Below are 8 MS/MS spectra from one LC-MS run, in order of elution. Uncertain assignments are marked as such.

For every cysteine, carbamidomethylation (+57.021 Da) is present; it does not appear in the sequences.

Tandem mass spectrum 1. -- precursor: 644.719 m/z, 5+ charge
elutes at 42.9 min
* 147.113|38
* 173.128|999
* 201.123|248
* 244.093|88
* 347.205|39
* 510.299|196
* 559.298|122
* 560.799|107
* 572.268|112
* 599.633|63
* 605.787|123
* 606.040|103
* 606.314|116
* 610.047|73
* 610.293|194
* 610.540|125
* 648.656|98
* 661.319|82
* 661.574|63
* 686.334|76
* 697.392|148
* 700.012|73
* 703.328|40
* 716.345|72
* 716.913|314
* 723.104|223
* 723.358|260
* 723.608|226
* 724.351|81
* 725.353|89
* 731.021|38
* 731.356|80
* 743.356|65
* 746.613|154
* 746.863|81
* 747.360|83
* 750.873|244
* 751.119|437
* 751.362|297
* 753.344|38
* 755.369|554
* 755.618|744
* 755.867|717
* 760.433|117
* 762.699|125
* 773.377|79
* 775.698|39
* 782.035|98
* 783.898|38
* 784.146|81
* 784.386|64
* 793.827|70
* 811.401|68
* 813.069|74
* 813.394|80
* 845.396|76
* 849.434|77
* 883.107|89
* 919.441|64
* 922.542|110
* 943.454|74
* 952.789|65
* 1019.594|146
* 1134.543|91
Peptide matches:
- SLENETLNKEEDCHSPTSKPPKPDQPLK via the M+1 peak (85%)
Peak annotations:
ion	m/z
a2	173.128
y13 2+	716.913
b2	201.123
y9 2+	510.299
y6	697.392
y9	1019.594
y14 2+	760.433
y16 3+	606.314
y8	922.542
y20 3+	773.377
y21 3+	811.401
y1	147.113

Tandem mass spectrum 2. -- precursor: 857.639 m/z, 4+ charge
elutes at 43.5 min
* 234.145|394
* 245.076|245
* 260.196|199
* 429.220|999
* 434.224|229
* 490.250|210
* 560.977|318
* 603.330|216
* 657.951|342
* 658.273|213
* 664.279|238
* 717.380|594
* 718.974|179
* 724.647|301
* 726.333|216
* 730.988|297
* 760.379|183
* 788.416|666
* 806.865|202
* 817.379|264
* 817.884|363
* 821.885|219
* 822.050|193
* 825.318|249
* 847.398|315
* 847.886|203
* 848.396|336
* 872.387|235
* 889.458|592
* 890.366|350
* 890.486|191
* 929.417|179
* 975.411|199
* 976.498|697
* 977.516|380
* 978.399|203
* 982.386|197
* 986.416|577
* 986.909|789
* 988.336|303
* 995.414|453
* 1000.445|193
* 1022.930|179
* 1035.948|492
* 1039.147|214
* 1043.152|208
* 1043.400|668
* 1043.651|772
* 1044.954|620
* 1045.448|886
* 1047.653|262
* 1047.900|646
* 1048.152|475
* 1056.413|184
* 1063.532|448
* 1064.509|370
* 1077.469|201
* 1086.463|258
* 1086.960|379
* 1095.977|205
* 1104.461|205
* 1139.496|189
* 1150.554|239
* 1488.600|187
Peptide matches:
- EQHQHSDLDSNQTHSSGTVTSSSSTANIDDLK via the M+1 peak (85%)
Peak annotations:
ion	m/z
b19 2+ M+1	1045.448
b18-NH3 2+	986.909
y9	976.498
y7	788.416
b19 2+	1044.954
y6	717.380
y8	889.458
b18-H2O 2+	986.416
b19-H2O 2+	1035.948
b18 2+	995.414
y10	1063.532
b20-NH3 2+	1086.960
b20-H2O 2+	1086.463
y11	1150.554
y5	603.330
y4	490.250
b8	975.411
y2	260.196

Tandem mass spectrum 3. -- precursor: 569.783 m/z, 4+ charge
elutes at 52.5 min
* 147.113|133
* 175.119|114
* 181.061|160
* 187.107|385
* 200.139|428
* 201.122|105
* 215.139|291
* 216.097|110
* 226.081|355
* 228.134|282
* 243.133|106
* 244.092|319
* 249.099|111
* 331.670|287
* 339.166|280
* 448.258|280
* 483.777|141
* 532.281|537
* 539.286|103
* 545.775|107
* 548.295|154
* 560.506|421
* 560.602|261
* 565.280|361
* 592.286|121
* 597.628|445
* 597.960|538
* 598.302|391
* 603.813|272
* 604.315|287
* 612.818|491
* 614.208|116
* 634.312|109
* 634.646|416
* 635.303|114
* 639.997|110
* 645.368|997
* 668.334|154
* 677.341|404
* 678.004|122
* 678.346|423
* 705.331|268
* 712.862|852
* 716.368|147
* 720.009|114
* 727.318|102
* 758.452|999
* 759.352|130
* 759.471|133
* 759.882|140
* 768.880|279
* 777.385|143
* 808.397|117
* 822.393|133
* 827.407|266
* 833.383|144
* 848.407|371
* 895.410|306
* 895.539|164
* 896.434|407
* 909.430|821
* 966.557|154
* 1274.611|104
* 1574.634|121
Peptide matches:
- ENLQHTQAEEEAHLLTQQR via the M+1 peak (90%)
Peak annotations:
ion	m/z
y6	758.452
y5	645.368
y12 2+	712.862
y15 3+ M+1	597.960
y4	532.281
y10 2+	612.818
y15 3+	597.628
int NL-CO	200.139
y11 2+	677.341
p-NH3 4+	565.280
b2-H2O	226.081
b2	244.092
int LT	215.139
y10-NH3 2+	604.315
int NL	228.134
y7 2+	448.258
b3-H2O	339.166
y10-H2O 2+	603.813
b6-H2O	705.331
y14 2+	827.407
y8	966.557
y11-H2O 2+	668.334
y9 2+	548.295
b7-H2O	833.383
y8 2+	483.777
y17 3+	678.004
y1	175.119
a2	216.097
y9-H2O 2+	539.286

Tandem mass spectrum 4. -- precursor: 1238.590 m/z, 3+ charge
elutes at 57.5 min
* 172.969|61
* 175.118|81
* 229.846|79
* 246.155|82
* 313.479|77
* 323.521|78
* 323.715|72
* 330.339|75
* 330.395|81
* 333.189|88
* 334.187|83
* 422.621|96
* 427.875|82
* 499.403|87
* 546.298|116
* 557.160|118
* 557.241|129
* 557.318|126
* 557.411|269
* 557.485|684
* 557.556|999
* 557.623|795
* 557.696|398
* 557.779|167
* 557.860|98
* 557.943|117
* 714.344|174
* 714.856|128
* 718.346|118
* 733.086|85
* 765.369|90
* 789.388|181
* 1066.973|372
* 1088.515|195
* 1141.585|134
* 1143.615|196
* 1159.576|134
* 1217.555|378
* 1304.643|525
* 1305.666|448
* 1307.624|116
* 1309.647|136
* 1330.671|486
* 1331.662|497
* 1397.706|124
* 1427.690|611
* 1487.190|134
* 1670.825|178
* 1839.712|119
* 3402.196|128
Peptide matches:
- EIQQELSSGRNEGQLN[Deamidated]GETNTPIEGNQAGDAAASAR (35%)
- EIQQELSSGRN[Deamidated]EGQLNGETNTPIEGNQAGDAAASAR (20%)
- EIQQELSSGRNEGQLNGETNTPIEGNQAGDAAASAR via the M+1 peak (15%)
- EIQQELSSGRNEGQ[Deamidated]LNGETNTPIEGNQAGDAAASAR (10%)
Peak annotations (best match):
ion	m/z
y15	1427.690
y13	1217.555
y12	1088.515
y9	789.388
y15 2+	714.344
y30 2+	1487.190
y8	718.346
y6	546.298
y3	333.189
y2	246.155
y1	175.118

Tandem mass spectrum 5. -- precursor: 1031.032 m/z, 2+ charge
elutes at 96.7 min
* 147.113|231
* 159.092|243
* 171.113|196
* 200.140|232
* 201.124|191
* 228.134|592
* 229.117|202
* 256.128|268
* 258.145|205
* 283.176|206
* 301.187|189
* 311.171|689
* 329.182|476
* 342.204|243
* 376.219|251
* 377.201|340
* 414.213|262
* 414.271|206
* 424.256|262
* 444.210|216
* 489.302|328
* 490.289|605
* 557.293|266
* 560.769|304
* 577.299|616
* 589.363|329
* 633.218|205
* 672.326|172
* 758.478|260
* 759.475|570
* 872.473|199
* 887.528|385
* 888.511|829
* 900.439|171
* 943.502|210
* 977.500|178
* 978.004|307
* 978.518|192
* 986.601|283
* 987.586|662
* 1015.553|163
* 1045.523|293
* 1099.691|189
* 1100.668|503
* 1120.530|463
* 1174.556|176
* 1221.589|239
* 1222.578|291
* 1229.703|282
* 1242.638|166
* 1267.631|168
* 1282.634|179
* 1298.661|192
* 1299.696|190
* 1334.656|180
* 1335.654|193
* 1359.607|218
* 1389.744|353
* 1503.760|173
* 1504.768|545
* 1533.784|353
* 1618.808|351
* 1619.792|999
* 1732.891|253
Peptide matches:
- LGGTIDDCELVEGLVLTQ[Deamidated]K (90%)
Peak annotations:
ion	m/z
y14	1619.792
y8	888.511
b4-H2O	311.171
y9	987.586
y4	490.289
b3	228.134
y7	759.475
y13	1504.768
y10	1100.668
b4	329.182
y12	1389.744
y3	377.201
y5	589.363
y11	1229.703
b6	557.293
b5-H2O	424.256
y15	1732.891
int ELV	342.204
a3	200.140
y1	147.113
b13	1359.607
y2-H2O	258.145
int ID	229.117
b2	171.113
int ID-CO	201.124
a4	301.187
b7	672.326

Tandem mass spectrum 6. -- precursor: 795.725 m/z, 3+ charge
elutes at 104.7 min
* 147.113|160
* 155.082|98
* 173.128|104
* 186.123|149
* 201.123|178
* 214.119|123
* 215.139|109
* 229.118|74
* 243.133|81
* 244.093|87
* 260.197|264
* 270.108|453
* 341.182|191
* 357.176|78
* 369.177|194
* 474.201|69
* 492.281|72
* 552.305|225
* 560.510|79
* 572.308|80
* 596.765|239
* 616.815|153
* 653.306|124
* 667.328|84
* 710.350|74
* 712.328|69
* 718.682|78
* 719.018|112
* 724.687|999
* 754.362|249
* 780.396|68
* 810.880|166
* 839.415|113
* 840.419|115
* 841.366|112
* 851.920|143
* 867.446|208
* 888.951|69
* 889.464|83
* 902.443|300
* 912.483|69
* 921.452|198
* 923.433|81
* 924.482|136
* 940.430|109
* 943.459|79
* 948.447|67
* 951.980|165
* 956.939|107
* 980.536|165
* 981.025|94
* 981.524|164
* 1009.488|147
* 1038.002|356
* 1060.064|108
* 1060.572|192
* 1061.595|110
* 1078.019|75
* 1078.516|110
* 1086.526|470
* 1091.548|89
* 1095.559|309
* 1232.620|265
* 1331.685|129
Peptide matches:
- [Carbamyl]-GLPGDVTNQEVHDLLSDYELK (99%)
Peak annotations:
ion	m/z
y19 3+	724.687
y19 2+	1086.526
int PGD	270.108
y18 2+	1038.002
y9	1095.559
y15 2+	902.443
y10	1232.620
y2	260.197
y6	754.362
y4	552.305
y7	867.446
int PGDV	369.177
int VT	201.123
y8	980.536
y16 2+	951.980
y1	147.113
y10 2+	616.815
a2	186.123
y17 2+	1009.488
y14 2+	851.920
y11	1331.685
b2	214.119
y19-NH3 2+ M+1	1078.516
int EL-CO	215.139
int VT-CO	173.128
int PG	155.082
y5	667.328
int EL	243.133
y16-NH3 2+	943.459
int QEV	357.176
y19-NH3 2+	1078.019
int EV	229.118

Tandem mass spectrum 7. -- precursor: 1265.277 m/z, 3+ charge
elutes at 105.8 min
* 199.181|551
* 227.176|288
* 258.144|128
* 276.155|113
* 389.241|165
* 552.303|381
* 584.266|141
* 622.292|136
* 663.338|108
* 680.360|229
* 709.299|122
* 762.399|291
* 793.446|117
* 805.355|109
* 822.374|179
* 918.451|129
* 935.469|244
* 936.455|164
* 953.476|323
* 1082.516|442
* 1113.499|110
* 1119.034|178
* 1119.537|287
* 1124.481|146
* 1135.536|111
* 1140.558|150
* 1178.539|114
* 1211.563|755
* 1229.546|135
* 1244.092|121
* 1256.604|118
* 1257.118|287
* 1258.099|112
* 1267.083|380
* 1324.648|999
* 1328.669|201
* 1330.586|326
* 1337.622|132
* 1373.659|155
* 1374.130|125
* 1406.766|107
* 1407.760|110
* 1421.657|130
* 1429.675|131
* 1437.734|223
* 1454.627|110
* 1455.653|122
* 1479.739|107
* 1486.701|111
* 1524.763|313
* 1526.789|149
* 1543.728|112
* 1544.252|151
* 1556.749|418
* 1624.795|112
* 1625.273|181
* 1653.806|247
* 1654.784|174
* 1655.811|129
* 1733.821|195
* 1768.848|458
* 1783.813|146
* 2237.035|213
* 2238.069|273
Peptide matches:
- LITGCYNILANHADPNSGLDESILEECLQYLEK via the M+1 peak (90%)
Peak annotations:
ion	m/z
y10	1324.648
y9	1211.563
a2	199.181
y14	1768.848
y8	1082.516
b14	1556.749
y4	552.303
y7	953.476
y12	1524.763
b2	227.176
y19 2+ M+1	1119.537
b15	1653.806
b8	935.469
y5	680.360
y11	1437.734
y19	2237.035
b7	822.374
y19 2+	1119.034
y3	389.241
y7-NH3	936.455
y31 2+	1783.813
int PNSGLD	584.266
y23 2+	1337.622
y25 2+	1429.675
b8-NH3	918.451
y2-H2O	258.144
y6	793.446
b22 2+	1178.539
y2	276.155
y28 2+	1624.795
b7-NH3	805.355
y5-NH3	663.338

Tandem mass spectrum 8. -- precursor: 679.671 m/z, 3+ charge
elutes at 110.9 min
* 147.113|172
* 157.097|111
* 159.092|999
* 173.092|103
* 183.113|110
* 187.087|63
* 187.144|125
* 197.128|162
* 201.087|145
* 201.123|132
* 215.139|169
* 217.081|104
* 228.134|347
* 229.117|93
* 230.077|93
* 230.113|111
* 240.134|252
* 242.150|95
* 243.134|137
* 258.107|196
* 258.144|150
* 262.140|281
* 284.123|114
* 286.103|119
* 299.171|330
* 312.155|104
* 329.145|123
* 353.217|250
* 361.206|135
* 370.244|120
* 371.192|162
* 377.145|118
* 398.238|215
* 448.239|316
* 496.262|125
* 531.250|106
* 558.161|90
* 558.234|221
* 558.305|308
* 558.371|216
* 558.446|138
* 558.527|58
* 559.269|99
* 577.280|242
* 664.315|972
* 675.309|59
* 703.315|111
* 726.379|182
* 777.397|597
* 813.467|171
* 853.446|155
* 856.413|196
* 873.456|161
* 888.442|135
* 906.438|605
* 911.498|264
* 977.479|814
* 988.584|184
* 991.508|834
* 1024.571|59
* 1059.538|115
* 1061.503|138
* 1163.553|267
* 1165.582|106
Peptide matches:
- LNAVVNDFWAEISESVDK via the M+1 peak (90%)
Peak annotations:
ion	m/z
imm W	159.092
y6	664.315
y9	977.479
y8	906.438
y7	777.397
b2	228.134
b3	299.171
y4	448.239
y2	262.140
y10	1163.553
y5	577.280
b4	398.238
b8-NH3	856.413
b7	726.379
y1	147.113
int EI-CO	215.139
b8	873.456
int AE	201.087
int EI	243.134
y3	361.206
int IS	201.123
int VND	329.145
a4	370.244
int NDF	377.145
b9	1059.538
int IS-H2O	183.113
int SE	217.081
int AE-CO	173.092
y5-H2O	559.269
int ND	230.077

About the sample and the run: This sample is of Homo sapiens origin. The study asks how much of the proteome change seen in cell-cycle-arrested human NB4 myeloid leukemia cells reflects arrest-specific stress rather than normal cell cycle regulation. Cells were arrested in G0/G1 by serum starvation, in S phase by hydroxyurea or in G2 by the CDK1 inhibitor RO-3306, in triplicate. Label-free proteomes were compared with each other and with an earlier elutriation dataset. The peptides come from proteins digested with trypsin. Dissociation method: HCD.